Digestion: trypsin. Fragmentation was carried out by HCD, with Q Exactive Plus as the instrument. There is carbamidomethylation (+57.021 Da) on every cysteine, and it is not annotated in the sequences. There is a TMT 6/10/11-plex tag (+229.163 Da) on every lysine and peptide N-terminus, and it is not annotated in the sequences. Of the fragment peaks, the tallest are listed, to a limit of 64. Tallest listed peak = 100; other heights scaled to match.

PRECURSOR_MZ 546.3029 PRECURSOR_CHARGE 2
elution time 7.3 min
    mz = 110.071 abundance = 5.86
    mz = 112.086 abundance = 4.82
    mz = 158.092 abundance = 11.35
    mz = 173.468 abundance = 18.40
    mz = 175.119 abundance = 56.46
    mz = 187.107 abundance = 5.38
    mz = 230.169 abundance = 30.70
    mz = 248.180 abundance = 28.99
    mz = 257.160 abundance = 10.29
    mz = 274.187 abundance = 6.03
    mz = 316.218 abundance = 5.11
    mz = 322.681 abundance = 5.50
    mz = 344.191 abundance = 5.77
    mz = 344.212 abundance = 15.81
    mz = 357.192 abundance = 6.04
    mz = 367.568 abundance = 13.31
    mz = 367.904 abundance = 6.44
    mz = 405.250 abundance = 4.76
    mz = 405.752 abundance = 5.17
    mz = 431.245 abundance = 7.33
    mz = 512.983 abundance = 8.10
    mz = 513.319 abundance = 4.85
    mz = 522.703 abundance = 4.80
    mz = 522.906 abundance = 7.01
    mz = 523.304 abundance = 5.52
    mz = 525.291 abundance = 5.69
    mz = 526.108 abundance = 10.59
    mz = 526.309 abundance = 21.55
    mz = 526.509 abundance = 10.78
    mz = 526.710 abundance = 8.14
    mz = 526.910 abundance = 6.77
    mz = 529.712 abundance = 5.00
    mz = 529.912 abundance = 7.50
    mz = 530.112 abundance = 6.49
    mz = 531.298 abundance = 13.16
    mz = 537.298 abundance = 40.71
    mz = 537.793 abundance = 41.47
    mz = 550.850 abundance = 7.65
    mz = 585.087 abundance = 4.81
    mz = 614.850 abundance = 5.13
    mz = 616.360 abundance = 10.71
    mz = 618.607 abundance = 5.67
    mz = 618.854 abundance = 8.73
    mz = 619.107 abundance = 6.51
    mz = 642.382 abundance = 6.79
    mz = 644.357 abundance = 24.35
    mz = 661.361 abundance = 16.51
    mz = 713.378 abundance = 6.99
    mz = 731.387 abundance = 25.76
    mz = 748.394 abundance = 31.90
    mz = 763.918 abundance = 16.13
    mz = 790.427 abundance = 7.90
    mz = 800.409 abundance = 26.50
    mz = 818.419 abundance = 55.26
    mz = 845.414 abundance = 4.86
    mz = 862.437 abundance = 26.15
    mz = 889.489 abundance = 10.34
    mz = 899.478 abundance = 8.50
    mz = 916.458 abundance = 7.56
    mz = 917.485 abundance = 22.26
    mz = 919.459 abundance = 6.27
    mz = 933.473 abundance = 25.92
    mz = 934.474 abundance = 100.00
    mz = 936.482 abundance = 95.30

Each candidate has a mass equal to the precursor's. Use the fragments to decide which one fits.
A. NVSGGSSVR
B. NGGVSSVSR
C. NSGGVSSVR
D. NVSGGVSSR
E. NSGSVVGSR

Answer: C

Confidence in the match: 99%
Fragment assignments:
- R-NH3 immonium, 112.09
- y1-NH3, 158.09
- y1, 175.12
- int VS, 187.11
- whole tag, 230.17
- y2-NH3, 257.16
- y2, 274.19
- a1, 316.22
- y3-NH3, 344.19
- b1, 344.21
- b2, 431.25
- precursor-H2O 2+, 537.30
- precursor-NH3 2+, 537.79
- a5, 616.36
- b5, 644.36
- y7, 661.36
- b6-H2O, 713.38
- b6, 731.39
- y8, 748.39
- a7, 790.43
- b7-H2O, 800.41
- b7, 818.42
- a8, 889.49
- b8-H2O, 899.48
- b8, 917.49